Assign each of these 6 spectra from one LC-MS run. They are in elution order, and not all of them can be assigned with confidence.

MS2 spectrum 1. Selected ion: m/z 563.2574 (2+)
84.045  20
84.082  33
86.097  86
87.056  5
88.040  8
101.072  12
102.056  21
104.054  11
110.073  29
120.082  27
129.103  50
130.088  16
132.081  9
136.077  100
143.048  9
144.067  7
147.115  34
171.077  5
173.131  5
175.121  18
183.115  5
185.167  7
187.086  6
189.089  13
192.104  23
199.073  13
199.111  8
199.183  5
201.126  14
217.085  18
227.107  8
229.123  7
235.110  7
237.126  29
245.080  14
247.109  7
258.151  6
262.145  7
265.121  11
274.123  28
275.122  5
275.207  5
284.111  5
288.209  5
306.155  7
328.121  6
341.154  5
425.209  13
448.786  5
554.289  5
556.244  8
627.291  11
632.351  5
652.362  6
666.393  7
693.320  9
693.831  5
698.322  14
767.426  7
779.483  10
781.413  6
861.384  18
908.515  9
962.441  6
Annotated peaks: y1 +K 147.12 | y2 +D 262.15 | y3 +Y 425.21 | y4 +M 556.24 | y5 +A 627.29 | y6 +A 698.32 | y7 +Y 861.38 | y8 +T 962.44 | b2 +YT 265.12 | y1-H2O 129.10 | y1-NH3 130.09 | y6-NH3 2+ 341.15 | b2-H2O 247.11 | a2 237.13 | internal-AAM 274.12 | immonium K-NH3 84.08 | immonium D 88.04 | immonium M 104.05 | immonium Y 136.08
Ranked matches:
* YTYAAMYDK [secure, 99%]
Modifications: none | Molecular formula: C52H72N10O16S | Protein: NAD(P)H dehydrogenase [quinone] 1 (NQO1, P15559)

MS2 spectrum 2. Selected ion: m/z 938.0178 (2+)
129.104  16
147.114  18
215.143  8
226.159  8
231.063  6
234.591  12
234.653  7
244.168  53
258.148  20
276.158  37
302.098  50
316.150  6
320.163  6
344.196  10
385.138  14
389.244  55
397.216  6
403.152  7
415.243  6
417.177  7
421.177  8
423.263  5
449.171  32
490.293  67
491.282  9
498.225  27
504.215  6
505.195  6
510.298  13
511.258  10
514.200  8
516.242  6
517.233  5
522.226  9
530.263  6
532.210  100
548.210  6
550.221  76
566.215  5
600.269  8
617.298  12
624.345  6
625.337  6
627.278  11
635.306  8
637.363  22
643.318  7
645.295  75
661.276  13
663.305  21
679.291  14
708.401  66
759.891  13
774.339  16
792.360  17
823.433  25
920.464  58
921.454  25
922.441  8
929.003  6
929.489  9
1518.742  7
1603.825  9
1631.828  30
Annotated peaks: y1 +K 147.11 | y2 +P 244.17 | b16 2+ 759.89 | y1-H2O 129.10 | y2-H2O 226.16 | precursor-H2O 2+ 929.00 | precursor-NH3 2+ 929.49
Ranked matches:
* RPPPALGPEETSASAGLPK [uncertain, 55%]
* another sequence or form [uncertain, 45%]

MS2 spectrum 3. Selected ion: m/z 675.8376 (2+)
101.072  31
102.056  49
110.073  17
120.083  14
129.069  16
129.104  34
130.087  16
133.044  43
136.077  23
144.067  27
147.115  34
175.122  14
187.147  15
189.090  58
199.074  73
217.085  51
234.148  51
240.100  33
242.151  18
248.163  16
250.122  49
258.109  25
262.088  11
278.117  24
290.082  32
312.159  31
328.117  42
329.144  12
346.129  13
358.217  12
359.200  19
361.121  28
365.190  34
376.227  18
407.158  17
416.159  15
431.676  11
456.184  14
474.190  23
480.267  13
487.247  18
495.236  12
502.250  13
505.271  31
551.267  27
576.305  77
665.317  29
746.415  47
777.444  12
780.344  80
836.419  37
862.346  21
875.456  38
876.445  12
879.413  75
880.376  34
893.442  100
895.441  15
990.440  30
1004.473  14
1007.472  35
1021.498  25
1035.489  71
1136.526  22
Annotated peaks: y1 +R 175.12 | y4 +AAY 480.27 | y7 +PMQ 836.42 | y8 +G 893.44 | y9 +Q 1021.50 | b2 +DT 217.09 | y9-NH3 1004.47 | b2-H2O 199.07 | b3-H2O 312.16 | a2 189.09 | immonium Q 101.07 | immonium Y 136.08
Ranked matches:
* DTLQGPMQAAYR [probable, 90%]
Modifications: none | Molecular formula: C57H91N17O19S | Protein: Enhancer of mRNA-decapping protein 4 (EDC4, Q6P2E9)

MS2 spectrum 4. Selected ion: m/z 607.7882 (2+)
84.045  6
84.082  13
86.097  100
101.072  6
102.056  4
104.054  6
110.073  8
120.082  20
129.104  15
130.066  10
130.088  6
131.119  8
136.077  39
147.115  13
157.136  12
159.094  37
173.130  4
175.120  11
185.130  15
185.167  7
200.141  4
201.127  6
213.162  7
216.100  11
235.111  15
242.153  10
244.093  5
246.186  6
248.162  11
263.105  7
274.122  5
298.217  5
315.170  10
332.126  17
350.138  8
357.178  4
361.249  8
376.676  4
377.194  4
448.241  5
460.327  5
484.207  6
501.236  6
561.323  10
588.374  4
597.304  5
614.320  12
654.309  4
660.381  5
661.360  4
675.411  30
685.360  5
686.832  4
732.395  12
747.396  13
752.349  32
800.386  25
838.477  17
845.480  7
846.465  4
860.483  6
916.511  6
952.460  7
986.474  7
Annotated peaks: y1 +R 175.12 | y6 752.35 | y6 2+ 376.68 | y8 +SL 952.46 | b2 +DF 263.11 | b3 +S 350.14 | b3-H2O 332.13 | a2 235.11 | immonium L/I 86.10 | immonium M 104.05 | immonium F 120.08 | immonium Y 136.08
Ranked matches:
* DFSLPAYMDR [outside chance, 30%]
* another sequence or form [favoured, 70%]

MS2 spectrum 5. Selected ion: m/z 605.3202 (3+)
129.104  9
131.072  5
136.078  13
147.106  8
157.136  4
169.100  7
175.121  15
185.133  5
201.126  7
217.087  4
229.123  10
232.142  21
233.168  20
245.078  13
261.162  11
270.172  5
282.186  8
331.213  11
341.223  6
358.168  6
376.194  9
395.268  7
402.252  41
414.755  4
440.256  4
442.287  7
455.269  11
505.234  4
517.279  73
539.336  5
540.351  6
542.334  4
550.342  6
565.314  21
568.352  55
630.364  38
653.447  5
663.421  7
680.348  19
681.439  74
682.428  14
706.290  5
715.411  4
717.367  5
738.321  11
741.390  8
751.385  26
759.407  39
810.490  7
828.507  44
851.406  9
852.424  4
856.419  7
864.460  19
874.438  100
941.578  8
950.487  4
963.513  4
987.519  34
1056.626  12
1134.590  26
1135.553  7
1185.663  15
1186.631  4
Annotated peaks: y1 +R 175.12 | y5 565.31 | y6 +D 680.35 | y7 +A 751.39 | y7 2+ 376.19 | y8 +L 864.46 | y9 +V 963.51 | b6 738.32 | b7 +L 851.41 | b8 +V 950.49 | b10 +LA 1134.59 | immonium Y 136.08
Ranked matches:
* IC[+57.0215]TAYELVLADGSFVR [probable, 85%]
* another sequence or form [outside chance, 15%]
Modifications: carbamidomethylation on C2 | Molecular formula: C81H128N20O25S | Protein: Delta(24)-sterol reductase (DHCR24, Q15392)

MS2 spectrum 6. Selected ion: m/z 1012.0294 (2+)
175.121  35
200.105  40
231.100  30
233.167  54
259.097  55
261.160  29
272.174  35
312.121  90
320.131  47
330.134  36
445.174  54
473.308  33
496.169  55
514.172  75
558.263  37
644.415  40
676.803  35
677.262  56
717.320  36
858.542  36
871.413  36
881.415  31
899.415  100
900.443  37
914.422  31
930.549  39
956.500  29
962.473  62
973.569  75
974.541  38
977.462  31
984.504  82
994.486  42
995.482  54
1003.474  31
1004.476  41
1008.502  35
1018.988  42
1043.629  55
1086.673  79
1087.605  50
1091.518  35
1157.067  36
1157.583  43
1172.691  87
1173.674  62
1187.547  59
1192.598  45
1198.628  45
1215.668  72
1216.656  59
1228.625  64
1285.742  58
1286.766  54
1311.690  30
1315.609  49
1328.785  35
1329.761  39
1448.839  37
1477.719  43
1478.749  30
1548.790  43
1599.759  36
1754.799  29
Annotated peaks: y4 473.31 | y5 +K[+43.0058] 644.42 | y7 +TI 858.54 | y8 +D 973.57 | y9 +L 1086.67 | y11 +LE 1328.79 | b2 +EE 259.10 | b3 +A 330.13 | b3-H2O 312.12 | b5-H2O 514.17 | a2 231.10
Ranked matches:
* EEASDYLELDTIK[+43.0058]NLVK [favoured, 65%]
* EEASDYLELDTIKNLVK[+43.0058] [outside chance, 20%]
These differ only in where the modification sits.
Protein: Endoplasmin (HSP90B1, P14625)

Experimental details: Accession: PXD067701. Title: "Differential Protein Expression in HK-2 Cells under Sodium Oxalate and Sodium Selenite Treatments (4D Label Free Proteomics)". The sample originates from Homo sapiens. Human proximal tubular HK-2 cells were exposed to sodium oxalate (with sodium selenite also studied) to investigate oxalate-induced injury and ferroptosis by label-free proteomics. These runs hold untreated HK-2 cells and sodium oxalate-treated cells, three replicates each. Protein digestion was performed with trypsin. Run on Q Exactive, fragmented with HCD.